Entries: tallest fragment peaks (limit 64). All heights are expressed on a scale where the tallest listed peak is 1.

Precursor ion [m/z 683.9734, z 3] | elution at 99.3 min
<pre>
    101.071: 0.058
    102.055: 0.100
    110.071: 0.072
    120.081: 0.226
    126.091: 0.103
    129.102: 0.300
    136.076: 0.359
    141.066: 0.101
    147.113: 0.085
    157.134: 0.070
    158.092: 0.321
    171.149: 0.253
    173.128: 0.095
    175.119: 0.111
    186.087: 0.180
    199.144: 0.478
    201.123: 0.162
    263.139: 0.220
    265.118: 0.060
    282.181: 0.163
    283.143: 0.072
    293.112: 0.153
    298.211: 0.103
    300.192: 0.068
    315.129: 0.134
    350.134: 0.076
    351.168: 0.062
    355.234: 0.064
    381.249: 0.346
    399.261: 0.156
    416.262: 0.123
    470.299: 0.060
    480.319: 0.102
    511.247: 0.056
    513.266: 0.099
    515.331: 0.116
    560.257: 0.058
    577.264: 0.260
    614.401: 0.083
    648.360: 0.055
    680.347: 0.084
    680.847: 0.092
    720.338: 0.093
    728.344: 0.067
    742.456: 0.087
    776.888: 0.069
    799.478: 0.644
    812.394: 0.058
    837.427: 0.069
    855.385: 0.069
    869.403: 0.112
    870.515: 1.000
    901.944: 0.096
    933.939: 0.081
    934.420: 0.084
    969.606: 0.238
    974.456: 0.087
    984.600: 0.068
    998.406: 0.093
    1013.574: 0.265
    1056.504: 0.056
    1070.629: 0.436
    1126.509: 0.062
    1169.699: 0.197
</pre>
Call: YGEINFEDLNSEQSYNK 0.90
Molecular formula: C89H128N22O34 | Error: +1.0 ppm | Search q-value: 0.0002 | Taxon: Mus musculus | Measured neutral mass: 2048.898 Da
Fragment ions:
<pre>
    101.071: 0.058 [imm(Q)]
    102.055: 0.100 [imm(E)]
    110.071: 0.072 [unknown]
    120.081: 0.226 [imm(F)]
    126.091: 0.103 [unknown]
    129.102: 0.300 [y1-18]
    136.076: 0.359 [imm(Y)]
    141.066: 0.101 [unknown]
    147.113: 0.085 [y1]
    157.134: 0.070 [unknown]
    158.092: 0.321 [unknown]
    171.149: 0.253 [unknown]
    173.128: 0.095 [unknown]
    175.119: 0.111 [unknown]
    186.087: 0.180 [unknown]
    199.144: 0.478 [unknown]
    201.123: 0.162 [unknown]
    263.139: 0.220 [unknown]
    265.118: 0.060 [unknown]
    282.181: 0.163 [unknown]
    283.143: 0.072 [unknown]
    293.112: 0.153 [unknown]
    298.211: 0.103 [unknown]
    300.192: 0.068 [unknown]
    315.129: 0.134 [unknown]
    350.134: 0.076 [b3]
    351.168: 0.062 [unknown]
    355.234: 0.064 [unknown]
    381.249: 0.346 [unknown]
    399.261: 0.156 [unknown]
    416.262: 0.123 [unknown]
    470.299: 0.060 [unknown]
    480.319: 0.102 [unknown]
    511.247: 0.056 [y4]
    513.266: 0.099 [unknown]
    515.331: 0.116 [unknown]
    560.257: 0.058 [unknown]
    577.264: 0.260 [b5]
    614.401: 0.083 [unknown]
    648.360: 0.055 [unknown]
    680.347: 0.084 [unknown]
    680.847: 0.092 [unknown]
    720.338: 0.093 [unknown]
    728.344: 0.067 [unknown]
    742.456: 0.087 [unknown]
    776.888: 0.069 [unknown]
    799.478: 0.644 [unknown]
    812.394: 0.058 [unknown]
    837.427: 0.069 [unknown]
    855.385: 0.069 [y7]
    869.403: 0.112 [unknown]
    870.515: 1.000 [unknown]
    901.944: 0.096 [unknown]
    933.939: 0.081 [unknown]
    934.420: 0.084 [unknown]
    969.606: 0.238 [unknown]
    974.456: 0.087 [unknown]
    984.600: 0.068 [unknown]
    998.406: 0.093 [unknown]
    1013.574: 0.265 [unknown]
    1056.504: 0.056 [unknown]
    1070.629: 0.436 [unknown]
    1126.509: 0.062 [unknown]
    1169.699: 0.197 [unknown]
</pre>
Probable co-eluting peptide: VVVTVAGQVVGLAR/2 at m/z 684.42, with y1 175.119, b2 199.144, b3 298.211, b4 399.261, y4 416.262, y5 515.331, y6 614.401, y7 742.456, y8 799.478, y9 870.515, y11 1070.629, y12 1169.699

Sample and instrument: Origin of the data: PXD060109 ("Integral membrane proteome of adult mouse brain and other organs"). The origin of the sample is Mus musculus. Conditions of this sample: genotype: wild type; material: intestine; extract: integral membrane fraction (carbonate-extracted); time: adult. The digest was prepared with trypsin.